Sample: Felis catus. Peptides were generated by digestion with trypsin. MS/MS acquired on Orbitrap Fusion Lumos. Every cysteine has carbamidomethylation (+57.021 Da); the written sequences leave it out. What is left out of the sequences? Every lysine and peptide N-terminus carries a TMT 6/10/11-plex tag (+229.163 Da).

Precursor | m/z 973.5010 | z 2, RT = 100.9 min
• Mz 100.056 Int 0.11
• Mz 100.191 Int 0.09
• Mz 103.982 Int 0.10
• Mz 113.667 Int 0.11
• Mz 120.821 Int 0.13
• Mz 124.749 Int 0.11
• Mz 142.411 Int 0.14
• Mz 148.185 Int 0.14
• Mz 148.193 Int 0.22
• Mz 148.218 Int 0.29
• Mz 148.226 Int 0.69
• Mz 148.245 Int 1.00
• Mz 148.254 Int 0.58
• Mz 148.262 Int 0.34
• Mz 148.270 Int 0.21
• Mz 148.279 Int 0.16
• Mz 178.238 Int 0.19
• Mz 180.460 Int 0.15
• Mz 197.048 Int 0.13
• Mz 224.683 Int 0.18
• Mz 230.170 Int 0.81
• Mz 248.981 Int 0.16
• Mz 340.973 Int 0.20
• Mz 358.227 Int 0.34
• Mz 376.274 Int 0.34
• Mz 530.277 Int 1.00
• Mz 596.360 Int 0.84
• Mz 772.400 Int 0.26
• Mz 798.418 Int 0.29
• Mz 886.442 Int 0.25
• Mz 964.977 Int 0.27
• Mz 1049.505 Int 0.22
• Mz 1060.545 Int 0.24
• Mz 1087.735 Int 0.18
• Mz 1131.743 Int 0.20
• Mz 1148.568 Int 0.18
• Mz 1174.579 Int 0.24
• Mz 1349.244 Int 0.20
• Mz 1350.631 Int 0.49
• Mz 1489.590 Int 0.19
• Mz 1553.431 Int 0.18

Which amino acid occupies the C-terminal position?
K, that is, lysine.

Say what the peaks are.
376.274 is y1 +K; 596.360 is y3 +GY; 798.418 is y5 +SD; 1060.545 is y7 +YV; 1174.579 is y8 +N; 358.227 is b1 +Q; 530.277 is b3 +GD; 772.400 is b5 +LE; 886.442 is b6 +N; 1049.505 is b7 +Y; 1148.568 is b8 +V; 1350.631 is b10 +SD; 964.977 is p-NH3++; 230.170 is tag ion

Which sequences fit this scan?
QGDLENYVSDGYK
Reliability: 0.99